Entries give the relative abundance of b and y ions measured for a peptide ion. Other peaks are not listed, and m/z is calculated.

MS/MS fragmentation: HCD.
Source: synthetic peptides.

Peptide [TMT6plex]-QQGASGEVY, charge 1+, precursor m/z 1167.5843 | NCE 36
358.229 100 b1
486.287 61 b2
543.309 71 b3
614.346 55 b4
701.378 32 b5
758.399 32 b6
887.442 85 b7
986.510 14 b8

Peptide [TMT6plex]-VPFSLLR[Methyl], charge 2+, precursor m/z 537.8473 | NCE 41
189.135 78 y1
302.219 4 y2
329.239 81 b1
373.732 3 y6++
415.303 4 y3
426.291 3 b2
502.335 8 y4
573.360 13 b3
649.403 9 y5
660.392 43 b4
746.456 100 y6
773.476 21 b5
886.560 5 b6

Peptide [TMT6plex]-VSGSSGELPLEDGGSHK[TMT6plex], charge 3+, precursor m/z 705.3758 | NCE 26
257.171 17 y2++
300.687 9 y3++
329.198 10 y4++
329.239 8 b1
357.708 63 y5++
376.276 24 y1
415.222 25 y6++
416.271 2 b2
473.292 1 b3
479.743 17 y7++
513.335 22 y2
536.285 2 y8++
560.324 4 b4
584.812 100 y9++
600.367 9 y3
641.354 15 y10++
647.356 6 b5
657.388 9 y4
704.378 11 b6
705.875 52 y11++
714.410 23 y5
734.386 1 y12++
829.437 31 y6
833.420 69 b7
849.928 2 y15++
869.926 6 b16++
893.444 5 y16++
946.504 88 b8
958.479 18 y7
1071.563 7 y8
1156.641 5 b10
1168.616 24 y9
1285.684 4 b11
1400.711 11 b12
1457.732 2 b13
1514.754 1 b14
1601.786 1 b15

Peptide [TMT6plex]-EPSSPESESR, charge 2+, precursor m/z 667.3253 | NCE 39
175.119 37 y1
262.151 57 y2
352.664 1 y6++
359.213 75 b1
391.194 3 y3
456.266 4 b2
478.226 26 y4
488.223 1 y9++
543.298 10 b3
607.268 1 y5
630.330 33 b4
704.321 17 y6
791.353 8 y7
856.425 15 b6
878.385 9 y8
943.457 6 b7
975.438 100 y9
1072.500 8 b8

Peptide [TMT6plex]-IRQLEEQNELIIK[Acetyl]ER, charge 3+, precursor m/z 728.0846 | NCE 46
175.119 100 y1
250.181 17 b2++
304.162 15 y2
314.211 12 b3++
343.254 36 b1
435.274 23 b5++
474.267 22 y3
499.355 23 b2
499.795 17 b6++
563.825 18 b7++
587.351 40 y4
620.846 27 b8++
685.367 17 b9++
700.435 22 y5
740.498 7 b4
813.519 11 y6
869.541 9 b5

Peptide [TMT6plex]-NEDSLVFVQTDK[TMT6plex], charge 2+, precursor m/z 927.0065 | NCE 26
344.213 11 b1
376.276 100 y1
473.256 18 b2
491.303 12 y2
588.283 75 b3
592.350 22 y3
675.315 15 b4
720.409 39 y4
788.399 37 b5
819.477 29 y5
887.467 65 b6
966.546 55 y6
1034.536 35 b7
1065.614 23 y7
1133.604 30 b8
1178.698 7 y8
1261.663 13 b9
1265.730 47 y9
1362.710 6 b10
1380.757 12 y10
1477.737 40 b11
1509.800 7 y11

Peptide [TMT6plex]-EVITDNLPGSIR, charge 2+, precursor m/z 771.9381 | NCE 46
175.119 50 y1
288.203 7 y2
359.213 100 b1
375.235 4 y3
432.257 2 y4
458.281 56 b2
529.309 26 y5
571.365 28 b3
642.393 7 y6
672.413 9 b4
756.436 37 y7
787.440 42 b5
871.463 4 y8
901.483 19 b6
972.511 4 y9
1014.567 2 b7
1085.595 3 y10
1184.663 3 y11

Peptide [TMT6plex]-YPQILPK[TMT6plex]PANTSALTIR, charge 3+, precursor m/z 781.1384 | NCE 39
175.119 28 y1
288.203 3 y2
389.251 4 y3
393.234 100 b1
490.286 5 b2
502.335 3 y4
573.372 3 y5
618.345 41 b3
649.915 35 b7++
660.404 5 y6
700.925 4 y11++
731.429 38 b4
733.960 2 b9++
749.451 72 y12++
761.452 5 y7
790.982 4 b10++
805.993 24 y13++
844.513 25 b5
862.535 7 y14++
875.495 9 y8
885.022 4 b12++
920.540 8 b13++
926.565 2 y15++
946.532 6 y9
975.091 36 y16++
977.082 3 b14++
1027.606 3 b15++
1043.584 64 y10
1400.842 4 y11
1497.895 32 y12
1610.979 5 y13

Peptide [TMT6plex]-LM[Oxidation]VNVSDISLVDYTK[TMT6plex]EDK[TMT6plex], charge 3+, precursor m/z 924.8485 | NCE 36
343.254 51 b1
376.276 100 y1
489.305 7 y4++
490.290 16 b2
491.303 24 y2
539.829 12 y5++
589.358 9 b3
620.345 20 y3
621.361 97 y6++
678.874 18 y7++
703.401 20 b4
728.408 16 y8++
784.950 7 y9++
802.469 14 b5
828.466 15 y10++
885.008 27 y11++
889.501 18 b6
942.522 9 y12++
977.603 14 y4
986.038 16 y13++
1004.528 31 b7
1035.572 7 y14++
1077.100 3 b15++
1078.651 18 y5
1092.594 11 y15++
1117.612 9 b8
1141.621 9 b16++
1142.128 14 y16++
1199.135 14 b17++
1204.645 8 b9
1241.714 26 y6
1317.729 5 b10
1356.741 28 y7
1455.810 12 y8
1531.824 7 b12
1568.894 4 y9
1655.926 8 y10
1694.887 7 b13

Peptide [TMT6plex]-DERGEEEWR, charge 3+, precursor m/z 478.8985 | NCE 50
175.119 100 y1
315.674 8 b3++
345.197 86 b1
361.198 73 y2
408.706 13 b5++
473.227 13 b6++
474.240 27 b2
481.228 2 y7++
490.241 14 y3
537.749 1 b7++
545.749 3 y8++
619.283 15 y4
748.326 5 y5
805.348 17 y6

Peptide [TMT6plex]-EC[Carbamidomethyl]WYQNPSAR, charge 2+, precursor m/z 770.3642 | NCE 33
175.119 69 y1
246.156 9 y2
359.213 51 b1
430.241 63 y4
519.243 33 b2
544.284 24 y5
672.342 24 y6
705.323 50 b3
835.406 42 y7
868.386 68 b4
996.445 63 b5
1021.485 35 y8
1110.488 100 b6
1181.516 71 y9
1365.609 26 b9